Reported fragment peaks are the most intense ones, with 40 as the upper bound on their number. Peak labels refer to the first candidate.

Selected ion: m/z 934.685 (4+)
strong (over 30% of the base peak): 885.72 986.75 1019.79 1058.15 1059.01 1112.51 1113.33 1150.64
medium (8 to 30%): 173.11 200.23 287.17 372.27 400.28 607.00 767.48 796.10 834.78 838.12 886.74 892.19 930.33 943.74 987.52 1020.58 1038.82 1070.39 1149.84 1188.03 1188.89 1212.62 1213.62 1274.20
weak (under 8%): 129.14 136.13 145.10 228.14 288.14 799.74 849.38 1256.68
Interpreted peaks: 834.78 is y14^2+, 1038.82 is y18^2+, 1150.64 is y30^3+, 1188.89 is y31^3+ +N, 173.11 is b2 +TA, 287.17 is b3 +N, 400.28 is b4 +L, 885.72 is b24^3+, 1188.03 is b32^3+, 145.10 is a2, 372.27 is a4, 930.33 is prec-18^4+, 136.13 is immonium Y
Proposed peptide: TANLYDVETSELVHSLTGHDQELTHCCTHPTQR (prob. 90%)
Theoretical neutral mass: 3734.7053 Da
Backbone bonds with an ion: 7 of 32
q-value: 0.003
Organism: Mus musculus
Observed mass: 3734.711 Da
Residues whose order the peaks leave open: T1-A2, Y5-S15, L16-H19, D20-T24, H25-Q32

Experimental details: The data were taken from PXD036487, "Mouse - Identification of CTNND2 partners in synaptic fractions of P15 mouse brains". Biological source: Mus musculus. Sample details: strain: Swiss; material: brain synaptic membrane fraction; time: postnatal day 15. For digestion, trypsin was used. Fragmentation was carried out by HCD, with Orbitrap Fusion as the instrument. Fragment m/z values are accurate only to about 0.5.